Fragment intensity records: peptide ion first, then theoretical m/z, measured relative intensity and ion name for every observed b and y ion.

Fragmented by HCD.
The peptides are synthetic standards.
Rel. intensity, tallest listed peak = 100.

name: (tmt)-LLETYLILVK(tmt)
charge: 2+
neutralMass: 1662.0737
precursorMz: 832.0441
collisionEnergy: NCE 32
Mz: [343.254, 376.276, 456.338, 475.344, 585.381, 588.428, 686.429, 701.512, 814.596, 849.492, 962.576, 977.660, 1075.660, 1078.707, 1188.744, 1207.750, 1287.812, 1320.834]
abundance: [46, 100, 49, 59, 55, 72, 38, 47, 22, 41, 67, 27, 70, 35, 39, 24, 28, 19]
label: ["b1", "y1", "b2", "y2", "b3", "y3", "b4", "y4", "y5", "b5", "b6", "y6", "b7", "y7", "b8", "y8", "b9", "y9"]

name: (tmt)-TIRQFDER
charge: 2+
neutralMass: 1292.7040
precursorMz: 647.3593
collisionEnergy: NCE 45
Mz: [175.119, 304.162, 331.218, 419.188, 444.302, 495.782, 566.257, 600.403, 694.315, 875.530, 990.557]
abundance: [100, 86, 30, 2, 12, 9, 3, 10, 3, 3, 14]
label: ["y1", "y2", "b1", "y3", "b2", "b6^2", "y4", "b3", "y5", "b5", "b6"]

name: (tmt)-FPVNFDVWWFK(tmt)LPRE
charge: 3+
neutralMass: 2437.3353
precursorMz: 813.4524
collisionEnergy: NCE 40
Mz: [304.162, 377.239, 401.214, 436.282, 474.291, 509.816, 514.298, 573.360, 602.856, 687.403, 695.895, 745.430, 802.943, 834.471, 871.556, 933.499, 949.498, 963.029, 983.033, 1018.625, 1031.559, 1048.567, 1204.704, 1234.646, 1390.783, 1489.852]
abundance: [3, 100, 29, 2, 9, 8, 16, 26, 14, 38, 14, 29, 3, 5, 13, 7, 57, 3, 5, 23, 20, 17, 30, 5, 12, 3]
label: ["y2", "b1", "y3", "y5^2", "b2", "y6^2", "y4", "b3", "y7^2", "b4", "y8^2", "y9^2", "y10^2", "b5", "y5", "y12^2", "b6", "b11^2", "y13^2", "y6", "y14^2", "b7", "y7", "b8", "y8", "y9"]

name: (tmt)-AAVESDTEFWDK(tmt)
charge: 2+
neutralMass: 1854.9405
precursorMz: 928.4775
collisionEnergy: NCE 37
Mz: [301.207, 372.244, 376.276, 471.313, 491.303, 600.355, 677.382, 687.387, 802.414, 824.450, 903.462, 953.493, 1032.505, 1054.541, 1169.568, 1179.573, 1256.600, 1365.652, 1385.642, 1480.679, 1484.711, 1555.748]
abundance: [47, 71, 100, 39, 25, 34, 25, 10, 44, 22, 12, 6, 31, 19, 5, 17, 10, 4, 9, 12, 4, 5]
label: ["b1", "b2", "y1", "b3", "y2", "b4", "y3", "b5", "b6", "y4", "b7", "y5", "b8", "y6", "y7", "b9", "y8", "b10", "y9", "b11", "y10", "y11"]

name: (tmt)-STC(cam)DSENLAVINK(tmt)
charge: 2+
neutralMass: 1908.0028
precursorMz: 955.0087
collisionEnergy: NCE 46
Mz: [317.202, 376.276, 418.250, 490.319, 578.281, 603.403, 693.307, 702.471, 773.508, 780.340, 886.592, 909.382, 1023.425, 1136.509, 1207.546, 1306.615]
abundance: [43, 34, 25, 35, 18, 16, 100, 7, 5, 24, 2, 45, 75, 20, 10, 1]
label: ["b1", "y1", "b2", "y2", "b3", "y3", "b4", "y4", "y5", "b5", "y6", "b6", "b7", "b8", "b9", "b10"]

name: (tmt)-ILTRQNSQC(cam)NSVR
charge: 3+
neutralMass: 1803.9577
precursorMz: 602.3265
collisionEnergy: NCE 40
Mz: [175.119, 274.187, 343.254, 357.247, 361.219, 456.338, 475.262, 478.298, 521.814, 557.386, 585.843, 635.293, 665.859, 722.880, 731.863, 763.352, 766.396, 815.930, 850.384, 964.427, 1092.485]
abundance: [100, 5, 24, 10, 8, 20, 7, 6, 5, 13, 20, 20, 17, 25, 11, 11, 13, 16, 17, 14, 12]
label: ["y1", "y2", "b1", "b4^2", "y3", "b2", "y4", "b6^2", "b7^2", "b3", "b8^2", "y5", "b9^2", "b10^2", "y12^2", "y6", "b11^2", "b12^2", "y7", "y8", "y9"]

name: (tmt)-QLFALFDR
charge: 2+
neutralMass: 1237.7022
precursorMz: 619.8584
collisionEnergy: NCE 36
Mz: [175.119, 290.146, 358.229, 437.214, 471.313, 550.298, 618.381, 621.336, 689.418, 768.404, 802.502, 881.488, 949.571, 1064.598]
abundance: [100, 4, 43, 5, 27, 6, 34, 11, 63, 21, 46, 32, 8, 36]
label: ["y1", "y2", "b1", "y3", "b2", "y4", "b3", "y5", "b4", "y6", "b5", "y7", "b6", "b7"]

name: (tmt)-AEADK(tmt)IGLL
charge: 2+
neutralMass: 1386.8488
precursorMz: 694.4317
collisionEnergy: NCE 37
Mz: [245.186, 301.207, 302.207, 430.250, 487.290, 501.287, 543.832, 544.332, 572.342, 616.314, 628.884, 772.549, 887.576, 958.613, 973.572, 1087.656]
abundance: [2, 36, 3, 42, 62, 14, 50, 23, 94, 100, 66, 50, 9, 16, 1, 15]
label: ["y2", "b1", "y3", "b2", "b5^2", "b3", "b6^2", "y8^2", "b7^2", "b4", "b8^2", "y5", "y6", "y7", "b5", "y8"]

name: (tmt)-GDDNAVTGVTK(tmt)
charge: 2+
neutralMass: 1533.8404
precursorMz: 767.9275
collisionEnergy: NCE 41
Mz: [287.192, 376.276, 402.219, 477.323, 517.246, 576.392, 631.289, 633.413, 702.326, 734.461, 801.394, 833.529, 902.442, 904.567, 959.463, 1018.609, 1058.532, 1159.579]
abundance: [12, 63, 42, 50, 100, 11, 58, 29, 64, 41, 41, 19, 11, 9, 34, 13, 16, 4]
label: ["b1", "y1", "b2", "y2", "b3", "y3", "b4", "y4", "b5", "y5", "b6", "y6", "b7", "y7", "b8", "y8", "b9", "b10"]

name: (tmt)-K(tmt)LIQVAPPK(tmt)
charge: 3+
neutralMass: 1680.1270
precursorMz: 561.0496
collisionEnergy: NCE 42
Mz: [237.168, 285.694, 294.218, 350.760, 376.276, 407.302, 471.331, 473.328, 520.865, 556.384, 570.381, 587.428, 641.418, 700.512, 740.487, 813.596, 868.545, 941.655, 1040.723, 1111.760]
abundance: [4, 10, 14, 29, 45, 39, 100, 48, 30, 15, 50, 8, 14, 5, 2, 5, 1, 9, 3, 3]
label: ["y2^2", "y3^2", "b1^2", "b2^2", "y1", "b3^2", "b4^2", "y2", "b5^2", "b6^2", "y3", "b1", "y4", "b2", "y5", "b3", "y6", "b4", "b5", "b6"]

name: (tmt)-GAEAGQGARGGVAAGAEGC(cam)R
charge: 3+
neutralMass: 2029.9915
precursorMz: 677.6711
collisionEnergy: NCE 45
Mz: [168.078, 175.119, 287.192, 335.150, 358.229, 392.171, 487.271, 514.278, 521.214, 558.308, 571.299, 592.251, 615.330, 620.833, 644.812, 649.272, 656.352, 691.871, 708.842, 720.309, 720.381, 737.352, 743.389, 755.900, 772.871, 791.346, 800.410, 820.421, 837.392, 871.447, 872.911, 890.415, 928.947, 947.436, 1004.458]
abundance: [2, 90, 24, 7, 32, 100, 92, 9, 13, 55, 9, 12, 52, 19, 4, 46, 40, 19, 3, 27, 41, 9, 37, 17, 23, 63, 40, 13, 6, 24, 4, 13, 14, 23, 71]
label: ["y2^2", "y1", "b1", "y2", "b2", "y3", "b3", "b9^2", "y4", "b4", "b11^2", "y5", "b5", "b12^2", "y14^2", "y6", "b13^2", "b14^2", "y15^2", "y7", "b15^2", "y16^2", "b6", "b16^2", "y17^2", "y8", "b7", "b17^2", "y18^2", "b8", "y19^2", "y9", "b19^2", "y10", "y11"]

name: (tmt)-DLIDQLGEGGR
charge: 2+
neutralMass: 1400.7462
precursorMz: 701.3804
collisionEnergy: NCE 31
Mz: [175.119, 289.162, 345.197, 418.204, 458.281, 475.226, 571.365, 588.310, 686.392, 716.369, 814.451, 831.396, 927.535, 944.480, 984.556, 1057.564, 1113.599, 1170.620, 1227.642]
abundance: [7, 25, 24, 2, 17, 8, 18, 5, 100, 95, 24, 21, 17, 18, 9, 30, 25, 4, 9]
label: ["y1", "y3", "b1", "y4", "b2", "y5", "b3", "y6", "b4", "y7", "b5", "y8", "b6", "y9", "b7", "y10", "b8", "b9", "b10"]

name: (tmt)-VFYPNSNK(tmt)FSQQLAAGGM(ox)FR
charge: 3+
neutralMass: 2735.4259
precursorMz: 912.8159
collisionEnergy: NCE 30
Mz: [175.119, 322.187, 329.239, 476.307, 583.266, 639.370, 654.303, 704.903, 725.340, 778.437, 821.953, 838.424, 843.453, 850.466, 885.983, 937.498, 950.012, 966.483, 1006.554, 1042.073, 1049.539, 1051.541, 1077.591, 1094.541, 1131.070, 1134.613, 1181.573, 1204.605, 1281.664, 1328.642]
abundance: [22, 11, 100, 67, 11, 72, 11, 28, 17, 39, 17, 11, 6, 6, 28, 6, 39, 11, 28, 33, 44, 6, 17, 6, 17, 11, 17, 33, 11, 6]
label: ["y1", "y2", "b1", "b2", "y5", "b3", "y6", "b8^2", "y7", "b9^2", "b10^2", "y8", "y13^2", "b5", "b11^2", "b6", "b12^2", "y9", "b13^2", "b14^2", "y17^2", "b7", "b15^2", "y10", "y18^2", "b17^2", "y11", "y19^2", "b19^2", "y12"]

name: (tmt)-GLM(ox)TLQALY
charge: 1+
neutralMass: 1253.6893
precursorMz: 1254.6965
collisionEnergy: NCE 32
Mz: [287.192, 400.276, 547.311, 648.359, 761.443, 889.501, 960.539, 1073.623]
abundance: [17, 48, 31, 50, 58, 100, 83, 44]
label: ["b1", "b2", "b3", "b4", "b5", "b6", "b7", "b8"]